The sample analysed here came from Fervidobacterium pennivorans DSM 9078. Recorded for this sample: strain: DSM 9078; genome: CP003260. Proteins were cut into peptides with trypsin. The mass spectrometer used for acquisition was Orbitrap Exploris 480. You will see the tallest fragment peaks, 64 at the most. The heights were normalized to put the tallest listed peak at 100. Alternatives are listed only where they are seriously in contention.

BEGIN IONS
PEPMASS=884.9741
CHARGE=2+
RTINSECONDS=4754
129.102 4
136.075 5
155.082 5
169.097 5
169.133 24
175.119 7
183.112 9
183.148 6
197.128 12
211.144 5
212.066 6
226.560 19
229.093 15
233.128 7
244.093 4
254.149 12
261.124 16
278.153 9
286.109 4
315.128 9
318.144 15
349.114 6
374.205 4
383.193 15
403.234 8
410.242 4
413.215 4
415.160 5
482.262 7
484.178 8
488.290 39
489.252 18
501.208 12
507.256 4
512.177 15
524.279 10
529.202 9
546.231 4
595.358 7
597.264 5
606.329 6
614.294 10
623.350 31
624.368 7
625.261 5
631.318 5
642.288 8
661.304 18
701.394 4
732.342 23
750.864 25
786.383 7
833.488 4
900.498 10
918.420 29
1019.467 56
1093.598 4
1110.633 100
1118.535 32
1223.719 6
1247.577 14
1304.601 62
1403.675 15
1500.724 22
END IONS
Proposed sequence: NNGPYIPIAQNVPIMK (secure)
Calculated monoisotopic mass: 1767.9342 Da | Precursor mass error: -0.3 ppm | Intensity explained: 35% | Backbone bonds with an ion: 8 of 15 | Protein match: Indolepyruvate oxidoreductase subunit IorA (Ferpe_0303, H9UAA1) | Protein positions: 205-220 | Precursor neutral mass: 1767.934 Da | Order not shown by the fragments: P4-Y5, P7-I8, A9-Q10, N11-V12, P13-I14, M15-K16
Matched peaks:
ion	m/z
y2	278.15
y4	488.29
y6	701.39
y8	900.50
y10	1110.63
y11	1223.72
b2	229.09
b3	286.11
b5	546.23
y1-H2O	129.10
y2-NH3	261.12
y3-NH3	374.21
y10-NH3	1093.60
b2-NH3	212.07
b5-NH3	529.20
b6-NH3	642.29
internal GPY	318.14
internal PIAQ	410.24
internal AQNV	413.22
internal PIAQN	524.28
internal PIAQNV	623.35
imm. Y	136.08